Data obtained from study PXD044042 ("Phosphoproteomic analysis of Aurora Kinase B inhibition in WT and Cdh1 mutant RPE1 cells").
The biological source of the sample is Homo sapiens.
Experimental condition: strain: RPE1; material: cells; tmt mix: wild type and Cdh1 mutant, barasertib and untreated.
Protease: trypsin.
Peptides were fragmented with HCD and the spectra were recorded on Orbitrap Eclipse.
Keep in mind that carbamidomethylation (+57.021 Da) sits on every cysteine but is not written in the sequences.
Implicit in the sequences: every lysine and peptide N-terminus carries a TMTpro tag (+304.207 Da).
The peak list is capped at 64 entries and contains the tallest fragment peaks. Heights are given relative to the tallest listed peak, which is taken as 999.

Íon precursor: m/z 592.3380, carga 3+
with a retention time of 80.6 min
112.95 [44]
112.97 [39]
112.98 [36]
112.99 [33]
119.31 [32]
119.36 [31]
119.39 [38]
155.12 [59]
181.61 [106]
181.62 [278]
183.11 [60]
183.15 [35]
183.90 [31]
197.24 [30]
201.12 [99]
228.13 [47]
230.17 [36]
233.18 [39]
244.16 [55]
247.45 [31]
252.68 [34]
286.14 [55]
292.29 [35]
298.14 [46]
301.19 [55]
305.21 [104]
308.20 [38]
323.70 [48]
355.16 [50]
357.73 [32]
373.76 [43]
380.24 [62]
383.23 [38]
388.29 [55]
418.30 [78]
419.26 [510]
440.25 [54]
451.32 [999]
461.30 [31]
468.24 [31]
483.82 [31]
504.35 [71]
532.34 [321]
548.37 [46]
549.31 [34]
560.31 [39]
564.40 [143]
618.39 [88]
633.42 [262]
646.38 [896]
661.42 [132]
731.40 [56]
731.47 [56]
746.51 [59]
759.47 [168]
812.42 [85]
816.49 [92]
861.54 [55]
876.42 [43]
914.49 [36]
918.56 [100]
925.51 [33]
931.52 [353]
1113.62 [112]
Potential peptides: {"NINIGDIS[+79.9663]IK": 0.99}
Modified residues: phosphorylation on S8 | Elemental formula: C63[13C]14H134N15[15N]4O25P | Calculated mass: 1773.9887 Da | Backbone bonds with an ion: 9 of 9 | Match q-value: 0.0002 | Protein: AP-3 complex subunit sigma-1 (AP3S1, Q92572) | Location: 176-185 | Order taken from the database: none
Ion assignments:
- y1, 451.32
- b3, 646.38
- b1, 419.26
- b6, 931.52
- b2, 532.34
- y3-H3PO4, 633.42
- b4, 759.47
- y2, 564.40
- b8-H3PO4, 1113.62
- tag ion, 305.21
- y6-H3PO4, 918.56
- b5, 816.49
- a3, 618.39
- a2, 504.35
- y4-H3PO4, 746.51
- y3, 731.40
- a4, 731.47
- y5-H3PO4, 861.54
- int(IGD), 286.14
- int(IN), 228.13
- y4-H3PO4(2+), 373.76
- b6-NH3, 914.49